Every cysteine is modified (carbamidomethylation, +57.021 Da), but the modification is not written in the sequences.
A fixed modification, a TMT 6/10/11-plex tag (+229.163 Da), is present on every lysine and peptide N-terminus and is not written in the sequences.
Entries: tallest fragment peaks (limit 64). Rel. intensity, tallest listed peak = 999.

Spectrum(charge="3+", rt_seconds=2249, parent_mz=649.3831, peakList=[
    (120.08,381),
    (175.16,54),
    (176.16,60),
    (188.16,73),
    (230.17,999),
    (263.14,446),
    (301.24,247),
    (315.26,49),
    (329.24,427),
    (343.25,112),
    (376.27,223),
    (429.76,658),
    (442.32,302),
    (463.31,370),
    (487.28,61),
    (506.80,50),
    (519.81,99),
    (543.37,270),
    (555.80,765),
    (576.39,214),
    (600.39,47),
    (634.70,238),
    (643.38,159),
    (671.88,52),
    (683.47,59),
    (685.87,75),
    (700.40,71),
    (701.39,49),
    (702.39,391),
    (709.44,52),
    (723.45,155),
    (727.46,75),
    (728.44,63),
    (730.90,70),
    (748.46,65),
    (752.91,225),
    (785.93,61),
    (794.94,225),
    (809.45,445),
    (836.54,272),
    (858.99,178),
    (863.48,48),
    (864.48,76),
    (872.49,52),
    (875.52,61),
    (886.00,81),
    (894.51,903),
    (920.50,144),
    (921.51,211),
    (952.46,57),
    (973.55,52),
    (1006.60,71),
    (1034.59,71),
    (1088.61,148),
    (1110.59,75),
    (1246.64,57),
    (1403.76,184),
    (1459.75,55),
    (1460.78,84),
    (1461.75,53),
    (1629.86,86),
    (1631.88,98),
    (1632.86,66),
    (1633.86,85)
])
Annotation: 120.08 = Imm-F, 230.17 = cleaved tag, 301.24 = a1+, 329.24 = b1+, 376.27 = y1+, 442.32 = b2+, 463.31 = y2+, 487.28 = y6++, 543.37 = b3+, 576.39 = y3+, 643.38 = precursor-H2O+++, 702.39 = y10++, 709.44 = b5-H2O+, 723.45 = y4+, 727.46 = b5+, 752.91 = y11++, 809.45 = y12++, 836.54 = y5+, 973.55 = y6+, 1110.59 = b8+, 1403.76 = y10+
First choice: VITPSFVDIFISK and a sodium ion in place of a proton (+21.982 Da), position not fixed by the fragments 0.90

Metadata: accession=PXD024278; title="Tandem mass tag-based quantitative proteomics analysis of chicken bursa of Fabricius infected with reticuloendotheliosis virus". Organism(s): Gallus gallus. Recorded for this sample: strain: specific-pathogen-free chicken; material: bursa of Fabricius; fraction: 5. Protease: trypsin. The instrument in this experiment was Q Exactive Plus; ions were fragmented by HCD.